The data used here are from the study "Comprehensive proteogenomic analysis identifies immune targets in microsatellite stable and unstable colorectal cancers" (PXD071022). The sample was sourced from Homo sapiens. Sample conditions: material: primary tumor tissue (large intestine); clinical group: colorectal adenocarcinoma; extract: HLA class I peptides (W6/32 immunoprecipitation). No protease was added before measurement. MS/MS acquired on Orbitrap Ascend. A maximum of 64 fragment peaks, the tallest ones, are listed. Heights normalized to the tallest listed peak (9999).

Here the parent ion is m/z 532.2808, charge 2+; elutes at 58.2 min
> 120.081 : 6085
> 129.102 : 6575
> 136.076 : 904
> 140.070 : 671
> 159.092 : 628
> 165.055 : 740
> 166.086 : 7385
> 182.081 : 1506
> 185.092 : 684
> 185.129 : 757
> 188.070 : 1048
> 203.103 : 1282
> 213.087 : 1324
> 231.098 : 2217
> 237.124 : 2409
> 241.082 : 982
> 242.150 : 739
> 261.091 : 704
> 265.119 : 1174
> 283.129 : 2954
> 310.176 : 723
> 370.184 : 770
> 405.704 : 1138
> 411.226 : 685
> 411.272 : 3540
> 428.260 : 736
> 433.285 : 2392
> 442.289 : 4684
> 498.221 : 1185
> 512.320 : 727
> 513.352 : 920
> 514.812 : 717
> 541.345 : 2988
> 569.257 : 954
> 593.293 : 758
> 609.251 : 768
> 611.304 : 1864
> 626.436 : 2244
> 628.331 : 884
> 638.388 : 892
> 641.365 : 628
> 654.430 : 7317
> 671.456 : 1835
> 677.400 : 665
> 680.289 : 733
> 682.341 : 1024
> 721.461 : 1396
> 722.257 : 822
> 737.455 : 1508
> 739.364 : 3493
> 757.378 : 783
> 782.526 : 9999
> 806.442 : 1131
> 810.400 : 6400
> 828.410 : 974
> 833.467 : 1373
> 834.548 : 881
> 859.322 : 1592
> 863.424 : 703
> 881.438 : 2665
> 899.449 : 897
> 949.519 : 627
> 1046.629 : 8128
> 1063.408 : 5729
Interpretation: TEAVLNNRF
Reliability: leaning, 80%
Peaks accounted for:
> 120.081 : 6085 [imm F]
> 129.102 : 6575 [?]
> 136.076 : 904 [?]
> 140.070 : 671 [?]
> 159.092 : 628 [?]
> 165.055 : 740 [?]
> 166.086 : 7385 [y1]
> 182.081 : 1506 [?]
> 185.092 : 684 [?]
> 185.129 : 757 [?]
> 188.070 : 1048 [?]
> 203.103 : 1282 [a2]
> 213.087 : 1324 [b2-H2O]
> 231.098 : 2217 [b2]
> 237.124 : 2409 [?]
> 241.082 : 982 [?]
> 242.150 : 739 [?]
> 261.091 : 704 [?]
> 265.119 : 1174 [?]
> 283.129 : 2954 [?]
> 310.176 : 723 [?]
> 370.184 : 770 [?]
> 405.704 : 1138 [?]
> 411.226 : 685 [?]
> 411.272 : 3540 [?]
> 428.260 : 736 [?]
> 433.285 : 2392 [?]
> 442.289 : 4684 [?]
> 498.221 : 1185 [?]
> 512.320 : 727 [?]
> 513.352 : 920 [?]
> 514.812 : 717 [?]
> 541.345 : 2988 [?]
> 569.257 : 954 [?]
> 593.293 : 758 [?]
> 609.251 : 768 [?]
> 611.304 : 1864 [b6-NH3]
> 626.436 : 2244 [?]
> 628.331 : 884 [b6]
> 638.388 : 892 [?]
> 641.365 : 628 [?]
> 654.430 : 7317 [?]
> 671.456 : 1835 [?]
> 677.400 : 665 [?]
> 680.289 : 733 [?]
> 682.341 : 1024 [?]
> 721.461 : 1396 [?]
> 722.257 : 822 [?]
> 737.455 : 1508 [?]
> 739.364 : 3493 [?]
> 757.378 : 783 [?]
> 782.526 : 9999 [?]
> 806.442 : 1131 [?]
> 810.400 : 6400 [?]
> 828.410 : 974 [?]
> 833.467 : 1373 [y7]
> 834.548 : 881 [?]
> 859.322 : 1592 [?]
> 863.424 : 703 [?]
> 881.438 : 2665 [b8-NH3]
> 899.449 : 897 [?]
> 949.519 : 627 [?]
> 1046.629 : 8128 [?]
> 1063.408 : 5729 [?]
Likely also present: RASLLLKTY, 2+, precursor 532.83. Ions: y1 182.081, y2 283.129, y3 411.226, b4 428.260, b5 541.345, b6 654.430, b7 782.526